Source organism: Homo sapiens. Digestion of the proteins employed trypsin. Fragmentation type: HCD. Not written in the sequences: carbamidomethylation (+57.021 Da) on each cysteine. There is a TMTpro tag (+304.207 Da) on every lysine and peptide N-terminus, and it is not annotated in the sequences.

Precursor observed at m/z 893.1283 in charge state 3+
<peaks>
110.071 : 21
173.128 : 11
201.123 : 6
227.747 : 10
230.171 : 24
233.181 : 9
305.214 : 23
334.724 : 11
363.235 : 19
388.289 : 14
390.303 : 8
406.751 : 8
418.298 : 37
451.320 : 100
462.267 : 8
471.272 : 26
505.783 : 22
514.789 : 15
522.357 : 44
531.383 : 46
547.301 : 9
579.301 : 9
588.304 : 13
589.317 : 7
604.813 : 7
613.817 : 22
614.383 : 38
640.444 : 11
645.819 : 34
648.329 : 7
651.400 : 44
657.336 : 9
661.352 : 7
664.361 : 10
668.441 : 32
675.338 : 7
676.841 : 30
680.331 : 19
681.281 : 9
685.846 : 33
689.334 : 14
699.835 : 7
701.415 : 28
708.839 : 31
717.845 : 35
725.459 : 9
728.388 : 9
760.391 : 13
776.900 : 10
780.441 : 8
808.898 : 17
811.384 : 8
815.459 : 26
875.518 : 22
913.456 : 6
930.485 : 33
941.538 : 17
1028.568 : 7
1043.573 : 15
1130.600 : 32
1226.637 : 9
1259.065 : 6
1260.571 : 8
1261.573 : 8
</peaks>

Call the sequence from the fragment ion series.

Neutral mass 2676.363 Da (precursor m/z 893.1283, 3+).

y series | from C-terminus | start H2O + H+ (19.018):
y1 451.320: +432.302 = K(+304.21)
y2 614.383: +163.063 = Y
y3 701.415: +87.032 = S
y4 815.459: +114.044 = N
y5 930.485: +115.026 = D
y6 1043.573: +113.088 = L/I
y7 1130.600: +87.027 = S
Subtracting the last y ion from MH+: 1546.77 = an unread stretch

Start at 1.007 (a proton) and follow the b series from the N-terminus:
b1 418.298: +417.291 = L/I with the terminal +304.21
b2 531.383: +113.085 = L/I
b3 668.441: +137.058 = H
b4 725.459: +57.018 = G
b6 941.538: +216.079 = a gap, perhaps D + T, or E + S
b7 1028.568: +87.030 = S

Given the precursor mass, the b ion at 1028.568 and the y ion at 1130.600 break bonds that are 519.21 apart: an unread stretch

The steps fix LLHG[216.079]S[519.21]SLDNSYK, where a mass stands for residues that they leave open. Read L as L or I.

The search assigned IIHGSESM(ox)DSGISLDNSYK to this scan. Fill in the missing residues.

- SE: calculated 216.075, observed 216.079
- M(ox)DSGI: calculated 519.200, observed 519.21
Total: 2676.356 Da calculated, 2676.363 Da from the precursor.

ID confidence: 99%
Annotated peaks: y1 451.320; y2 614.383; y3 701.415; y4 815.459; y5 930.485; y6 1043.573; y7 1130.600; b1 418.298; b2 531.383; b3 668.441; b3++ 334.724; b4 725.459; b4++ 363.235; b5++ 406.751; b6 941.538; b6++ 471.272; b7 1028.568; b7++ 514.789; b8++ 588.304; b9++ 645.819; b10++ 689.334; b11++ 717.845; y5-NH3 913.456; b6-H2O++ 462.267; b7-H2O++ 505.783; b8-H2O++ 579.301; b9-CH4SO 1226.637; b10-H2O++ 680.331; b11-H2O++ 708.839; b13-H2O++ 808.898; a1 390.303; a3 640.444; int(IS-CO) 173.128; int(IS) 201.123; H immonium 110.071; intact tag 305.214